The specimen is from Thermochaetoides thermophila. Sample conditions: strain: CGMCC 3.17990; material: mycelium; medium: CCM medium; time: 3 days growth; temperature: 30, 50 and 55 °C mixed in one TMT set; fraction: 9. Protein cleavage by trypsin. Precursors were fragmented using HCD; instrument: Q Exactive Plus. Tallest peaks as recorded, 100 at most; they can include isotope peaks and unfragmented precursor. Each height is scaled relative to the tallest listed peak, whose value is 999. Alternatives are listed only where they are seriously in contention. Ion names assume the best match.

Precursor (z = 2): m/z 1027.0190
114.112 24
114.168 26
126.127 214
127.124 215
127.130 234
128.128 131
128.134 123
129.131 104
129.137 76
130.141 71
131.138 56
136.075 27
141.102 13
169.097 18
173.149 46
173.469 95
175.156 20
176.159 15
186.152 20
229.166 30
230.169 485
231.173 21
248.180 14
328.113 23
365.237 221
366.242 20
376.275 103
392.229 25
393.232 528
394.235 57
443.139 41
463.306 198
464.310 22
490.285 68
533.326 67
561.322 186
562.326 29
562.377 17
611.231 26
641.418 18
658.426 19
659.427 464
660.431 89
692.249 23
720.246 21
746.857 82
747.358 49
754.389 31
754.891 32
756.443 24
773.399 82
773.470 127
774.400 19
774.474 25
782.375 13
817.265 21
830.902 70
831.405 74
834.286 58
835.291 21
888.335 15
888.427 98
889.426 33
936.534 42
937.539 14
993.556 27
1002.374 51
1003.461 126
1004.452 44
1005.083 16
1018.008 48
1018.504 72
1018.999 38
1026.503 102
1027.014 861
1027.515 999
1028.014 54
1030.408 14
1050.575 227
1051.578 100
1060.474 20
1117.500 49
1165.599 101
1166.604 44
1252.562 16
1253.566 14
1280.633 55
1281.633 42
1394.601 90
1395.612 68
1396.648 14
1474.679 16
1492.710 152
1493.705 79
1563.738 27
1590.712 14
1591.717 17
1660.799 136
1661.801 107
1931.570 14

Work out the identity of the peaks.
y1	376.275
y2	463.306
y3	562.377
y4	659.427
y5	773.470
y6	936.534
y7	993.556
y8	1050.575
y9	1165.599
y10	1280.633
y12	1492.710
y12++	746.857
y13	1563.738
y13++	782.375
y14	1660.799
y14++	830.902
b1	393.232
b2	490.285
b3	561.322
b5	773.399
b6	888.427
b7	1003.461
b8	1060.474
b9	1117.500
b11	1394.601
b13	1590.712
y4-H2O	641.418
y5-NH3	756.443
a1	365.237
a3	533.326
precursor-H2O++	1018.008
precursor-NH3++	1018.504
precursor++	1027.014
internal PA-CO	141.102
internal PA	169.097
internal PDD	328.113
internal PDDD	443.139
internal PAPDDD	611.231
Y immonium	136.075
tag ion	230.169
reporter	126.127
reporter	127.124
reporter	127.130
reporter	128.128
reporter	128.134
reporter	129.131
reporter	129.137
reporter	130.141
reporter	131.138
tag ion M+1	231.173
a1 M+1	366.242
b1 M+1	394.235
y2 M+1	464.310
b3 M+1	562.326
y4 M+1	660.431
y12++ M+1	747.358
b5 M+1	774.400
y5 M+1	774.474
y14++ M+1	831.405
b6 M+1	889.426
y6 M+1	937.539
precursor-NH3++ M+1	1018.999
precursor++ M+1	1027.515
precursor++ M+2	1028.014
y8 M+1	1051.578
y9 M+1	1166.604
y10 M+1	1281.633
b11 M+1	1395.612
y12 M+1	1493.705
b13 M+1	1591.717
y14 M+1	1661.801

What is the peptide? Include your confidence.
(+229.16)-YPAPDDDGGYNPVSK(+229.16) - 99%

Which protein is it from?
1,3-beta-glucanosyltransferase (CTHT_0035460, G0S6S8, Chaetomium thermophilum), residues 339 to 353.

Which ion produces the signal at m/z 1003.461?
For m/z 1003.461, the assignment is b7: the first 7 residues (YPAPDDD), charge 1+.